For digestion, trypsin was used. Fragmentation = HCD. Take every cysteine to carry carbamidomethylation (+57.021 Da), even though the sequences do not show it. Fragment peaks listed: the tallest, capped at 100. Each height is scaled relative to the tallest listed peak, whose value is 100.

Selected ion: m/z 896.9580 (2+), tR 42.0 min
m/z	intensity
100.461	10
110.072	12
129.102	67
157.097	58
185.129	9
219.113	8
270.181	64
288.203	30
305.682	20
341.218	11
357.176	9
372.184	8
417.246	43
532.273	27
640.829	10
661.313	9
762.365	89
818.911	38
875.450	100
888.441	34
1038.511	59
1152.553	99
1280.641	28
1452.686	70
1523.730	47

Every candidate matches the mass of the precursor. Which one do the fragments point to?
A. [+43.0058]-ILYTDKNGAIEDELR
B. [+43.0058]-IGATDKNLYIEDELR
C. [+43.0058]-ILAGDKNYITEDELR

C. How many b and y ions match? 9 for A, 7 for B and 16 for C.

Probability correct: 90%
Assigned peaks: 875.450 (y7); 1152.553 (y9); 762.365 (y6); 1452.686 (y12); 129.102 (a1); 270.181 (b2); 1038.511 (y8); 157.097 (b1); 1523.730 (y13); 417.246 (y3); 818.911 (y14++); 888.441 (precursor-NH3++); 288.203 (y2); 1280.641 (y10); 532.273 (y4); 341.218 (b3); 640.829 (y10++); 661.313 (y5); 185.129 (internal-LA); 357.176 (internal-LAGD); 372.184 (internal-AGDK)